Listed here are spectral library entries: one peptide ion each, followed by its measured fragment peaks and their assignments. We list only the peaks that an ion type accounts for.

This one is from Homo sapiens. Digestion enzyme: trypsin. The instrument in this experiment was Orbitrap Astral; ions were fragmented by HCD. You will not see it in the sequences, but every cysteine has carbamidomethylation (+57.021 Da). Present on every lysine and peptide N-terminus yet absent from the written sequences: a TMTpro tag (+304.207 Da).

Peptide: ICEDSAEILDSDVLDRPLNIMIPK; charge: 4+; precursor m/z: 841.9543
> (201.09 : 71) (internal AE)
> (211.14 : 79) (internal PL)
> (274.69 : 191) (y2++)
> (390.30 : 58) (a1+)
> (418.30 : 165) (b1+)
> (451.32 : 203) (y1+)
> (548.37 : 999) (y2+)
> (578.33 : 132) (b2+)
> (707.37 : 63) (b3+)
> (750.95 : 115) (y10++)
> (891.42 : 137) (b5-H2O+)
> (1015.57 : 56) (y15++)
> (1063.60 : 66) (y16-NH3++)
> (1068.52 : 57) (b16++)
> (1109.51 : 372) (b7+)
> (1222.59 : 149) (b8+)
> (1230.61 : 106) (b19++)
> (1287.15 : 123) (b20++)
> (1352.67 : 128) (b21++)
Certainty: 99%